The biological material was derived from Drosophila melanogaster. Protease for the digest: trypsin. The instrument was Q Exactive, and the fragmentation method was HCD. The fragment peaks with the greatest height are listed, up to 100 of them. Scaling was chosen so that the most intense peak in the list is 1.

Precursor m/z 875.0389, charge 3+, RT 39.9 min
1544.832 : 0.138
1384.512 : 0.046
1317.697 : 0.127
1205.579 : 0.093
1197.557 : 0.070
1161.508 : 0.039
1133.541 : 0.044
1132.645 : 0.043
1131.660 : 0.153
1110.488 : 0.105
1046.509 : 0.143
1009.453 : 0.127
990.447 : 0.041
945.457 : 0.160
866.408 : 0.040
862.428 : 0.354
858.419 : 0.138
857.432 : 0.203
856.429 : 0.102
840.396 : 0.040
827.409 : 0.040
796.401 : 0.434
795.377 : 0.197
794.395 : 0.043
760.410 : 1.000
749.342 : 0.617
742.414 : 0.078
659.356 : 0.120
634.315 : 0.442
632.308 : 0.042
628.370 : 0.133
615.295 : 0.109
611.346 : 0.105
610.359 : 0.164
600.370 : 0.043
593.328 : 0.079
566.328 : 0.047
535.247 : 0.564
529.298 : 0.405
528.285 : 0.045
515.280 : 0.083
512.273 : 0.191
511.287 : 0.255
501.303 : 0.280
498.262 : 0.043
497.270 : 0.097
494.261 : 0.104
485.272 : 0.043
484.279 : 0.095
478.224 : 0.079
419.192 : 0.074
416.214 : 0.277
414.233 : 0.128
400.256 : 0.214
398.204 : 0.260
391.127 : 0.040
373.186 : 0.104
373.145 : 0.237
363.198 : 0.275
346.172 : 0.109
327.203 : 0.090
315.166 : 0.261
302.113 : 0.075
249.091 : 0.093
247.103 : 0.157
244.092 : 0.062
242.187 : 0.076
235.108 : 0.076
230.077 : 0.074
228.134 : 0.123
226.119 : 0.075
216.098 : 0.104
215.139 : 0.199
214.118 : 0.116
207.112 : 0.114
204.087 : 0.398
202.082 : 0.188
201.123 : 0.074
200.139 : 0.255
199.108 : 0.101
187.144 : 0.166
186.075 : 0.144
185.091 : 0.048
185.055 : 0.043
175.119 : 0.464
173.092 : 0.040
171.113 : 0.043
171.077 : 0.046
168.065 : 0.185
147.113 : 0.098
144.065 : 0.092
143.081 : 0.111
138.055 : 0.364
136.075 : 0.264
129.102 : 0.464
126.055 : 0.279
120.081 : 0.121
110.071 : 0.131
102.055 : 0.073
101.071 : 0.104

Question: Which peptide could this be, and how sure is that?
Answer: LKNEM(+15.99)YAEDDNSSTM(+15.99)LDVGDSTR
P(correct): 0.99
Other possibilities: n/a

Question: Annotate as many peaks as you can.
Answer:
* 749.342 = y7
* 535.247 = y5
* 175.119 = y1
* 634.315 = y6
* 862.428 = y8
* 363.198 = y3
* 136.075 = imm Y
* 795.377 = b6
* 945.457 = y9-CH4SO
* 1046.509 = y10-CH4SO
* 1009.453 = y9
* 346.172 = y3-NH3
* 478.224 = y4
* 242.187 = b2
* 102.055 = imm E
* 1133.541 = y11-CH4SO
* 485.272 = b4
* 632.308 = b5
* 391.127 = internal NEM(+15.99)
* 866.408 = b7
* 1161.508 = b10-CH4SO

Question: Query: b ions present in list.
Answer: b2, b4, b5, b6 and b7.